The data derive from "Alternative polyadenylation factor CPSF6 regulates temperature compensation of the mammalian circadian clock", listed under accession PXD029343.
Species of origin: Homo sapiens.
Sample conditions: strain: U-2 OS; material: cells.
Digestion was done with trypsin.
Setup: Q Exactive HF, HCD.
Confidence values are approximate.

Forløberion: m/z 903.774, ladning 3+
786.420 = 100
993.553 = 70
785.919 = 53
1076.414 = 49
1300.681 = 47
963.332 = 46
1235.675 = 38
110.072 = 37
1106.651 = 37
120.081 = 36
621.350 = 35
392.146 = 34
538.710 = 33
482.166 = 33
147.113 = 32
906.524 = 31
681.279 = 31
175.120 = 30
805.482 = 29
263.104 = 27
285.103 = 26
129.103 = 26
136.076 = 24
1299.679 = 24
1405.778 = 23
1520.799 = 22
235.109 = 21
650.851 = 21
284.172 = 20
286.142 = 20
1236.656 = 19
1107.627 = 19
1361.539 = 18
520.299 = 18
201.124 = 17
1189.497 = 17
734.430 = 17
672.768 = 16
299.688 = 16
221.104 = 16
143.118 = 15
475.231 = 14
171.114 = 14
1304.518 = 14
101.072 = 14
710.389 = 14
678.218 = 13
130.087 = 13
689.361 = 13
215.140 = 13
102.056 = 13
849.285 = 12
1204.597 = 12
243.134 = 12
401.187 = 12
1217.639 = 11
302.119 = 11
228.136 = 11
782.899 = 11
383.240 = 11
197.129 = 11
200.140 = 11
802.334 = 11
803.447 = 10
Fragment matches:
147.113: y1+
284.172: y2+
383.240: y3+
520.299: y4+
621.350: y5+
734.430: y6+
805.482: y7+
906.524: y8+
993.553: y9+
1106.651: y10+
1235.675: y11+
1405.778: y13+
1520.799: y14+
285.103: b2+
678.218: b5+
849.285: b7+
963.332: b8+
482.166: b8++
1076.414: b9+
538.710: b9++
1189.497: b10+
1304.518: b11+
1361.539: b12+
681.279: b12++
802.334: b14++
129.103: y1-H2O+
130.087: y1-NH3+
1204.597: y22-NH3++
221.104: b2-CH4SO+
672.768: b12-NH3++
143.118: int GL-CO
171.114: int GL
197.129: int IT-H2O
200.140: int NL-CO
201.124: int LS
215.140: int IT
228.136: int NL
243.134: int LE
286.142: int LDG
102.056: imm E
110.072: imm H
136.076: imm Y
Candidate sequences:
1) M(ox)HDYDGNNLLDGLELSTAITHVHK [near certain]
Molecular formula: C116H181N33O40S | Calculated monoisotopic mass: 2708.2864 Da | Matched intensity: 63% | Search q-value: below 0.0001 | Protein: Multiple coagulation factor deficiency protein 2 (MCFD2, Q8NI22) | Residues: 79-102